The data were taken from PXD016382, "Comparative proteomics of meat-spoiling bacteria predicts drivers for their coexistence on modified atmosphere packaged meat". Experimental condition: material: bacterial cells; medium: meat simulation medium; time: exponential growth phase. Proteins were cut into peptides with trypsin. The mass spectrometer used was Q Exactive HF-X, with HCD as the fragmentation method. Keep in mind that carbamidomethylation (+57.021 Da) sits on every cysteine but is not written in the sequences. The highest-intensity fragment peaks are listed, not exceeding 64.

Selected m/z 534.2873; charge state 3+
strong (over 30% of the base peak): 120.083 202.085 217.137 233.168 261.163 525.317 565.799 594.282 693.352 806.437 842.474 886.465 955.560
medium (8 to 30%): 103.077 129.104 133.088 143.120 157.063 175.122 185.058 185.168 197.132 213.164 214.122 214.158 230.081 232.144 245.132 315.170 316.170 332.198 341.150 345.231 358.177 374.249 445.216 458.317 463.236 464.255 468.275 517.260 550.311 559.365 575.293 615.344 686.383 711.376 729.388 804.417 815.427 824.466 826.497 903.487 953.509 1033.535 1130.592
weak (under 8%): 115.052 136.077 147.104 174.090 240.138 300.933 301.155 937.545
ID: SNVGIPFAEAFGHVR [99%]
Mass error: +15.2 ppm | Cleavages seen: 11 of 14 | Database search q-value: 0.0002 | Residues whose order the peaks leave open: S1-N2, G12-V14
Fragment assignments:
120.083: Imm-F
174.090: a2
175.122: y1
185.058: b2-NH3
202.085: b2
301.155: b3
316.170: int PFA
341.150: b4-NH3
358.177: b4
445.216: int PFAE
468.275: y4
550.311: b6-H2O
565.799: y10²⁺
615.344: y5
686.383: y6
815.427: y7
886.465: y8
1033.535: y9
1130.592: y10
Probable second peptide in the scan: IFLVMMQGK, 2+, precursor 533.80. Ions: b2 261.163, y3 332.198, b3 374.249, y4 463.236, y5 594.282, y6 693.352, y7 806.437, y8 953.509